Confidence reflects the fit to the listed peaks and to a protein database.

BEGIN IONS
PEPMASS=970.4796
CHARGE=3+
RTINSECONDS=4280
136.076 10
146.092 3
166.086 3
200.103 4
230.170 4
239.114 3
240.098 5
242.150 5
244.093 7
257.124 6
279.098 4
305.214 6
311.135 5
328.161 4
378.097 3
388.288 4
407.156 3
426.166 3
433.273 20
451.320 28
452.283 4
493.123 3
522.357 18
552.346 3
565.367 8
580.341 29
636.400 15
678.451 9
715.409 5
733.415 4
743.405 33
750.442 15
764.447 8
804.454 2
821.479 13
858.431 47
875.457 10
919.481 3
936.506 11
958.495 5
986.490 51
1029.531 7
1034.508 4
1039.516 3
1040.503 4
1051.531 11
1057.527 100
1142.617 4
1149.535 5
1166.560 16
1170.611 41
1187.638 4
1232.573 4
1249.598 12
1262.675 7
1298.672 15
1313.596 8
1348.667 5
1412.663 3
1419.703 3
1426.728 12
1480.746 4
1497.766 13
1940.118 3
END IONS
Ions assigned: 451.32 (y(1)), 522.36 (y(2)), 636.40 (y(3)), 750.44 (y(4)), 821.48 (y(5)), 936.51 (y(6)), 1051.53 (y(7)), 1166.56 (y(8)), 1313.60 (y(9)), 1412.66 (y(10)), 433.27 (b(1)), 580.34 (b(2)), 743.41 (b(3)), 858.43 (b(4)), 986.49 (b(5)), 1057.53 (b(6)), 1170.61 (b(7)), 1298.67 (b(8)), 1426.73 (b(9)), 1497.77 (b(10)), 733.42 (y(4)-NH3), 804.45 (y(5)-NH3), 919.48 (y(6)-NH3), 1034.51 (y(7)-NH3), 1149.54 (y(8)-NH3), 1249.60 (y(9)-CH4SO), 1348.67 (y(10)-CH4SO), 1419.70 (y(11)-CH4SO), 1039.52 (b(6)-H2O), 1040.50 (b(6)-NH3), 1480.75 (b(10)-NH3), 552.35 (a(2)), 715.41 (a(3)), 958.50 (a(5)), 1029.53 (a(6)), 1142.62 (a(7)), 200.10 (int(QA)), 242.15 (int(LQ)), 244.09 (int(DQ)), 257.12 (int(QQ)), 279.10 (int(YD)), 328.16 (int(QQA)), 378.10 (int(M[Oxidation]DD)), 407.16 (int(YDQ)), 426.17 (int(FYD)), 493.12 (int(M[Oxidation]DDD)), 136.08 (imm(Y)), 305.21 (whole tag)
Candidate peptides:
1. [TMTpro]-QFYDQALQQAVM[Oxidation]DDDANNAK[TMTpro]	99%
Modifications: a TMTpro tag on the N-terminus, oxidation on M12 and a TMTpro tag on K20
Chemical formula: C112[13C]14H195N29[15N]4O43S
Theoretical neutral mass: 2908.4158 Da
Cleavages seen: 19 of 19
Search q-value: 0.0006
Measured neutral mass: 2908.417 Da
Order not fixed by the main ion series: none

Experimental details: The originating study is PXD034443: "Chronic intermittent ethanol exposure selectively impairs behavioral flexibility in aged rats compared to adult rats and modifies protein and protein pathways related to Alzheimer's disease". The sample was obtained from Rattus norvegicus. The sample: material: hippocampus; time: aged (70 weeks old at start); tmt mix: ethanol gavage and water gavage rats; fraction: 19. Peptides were produced with trypsin as the protease. The instrument used was Q Exactive HF.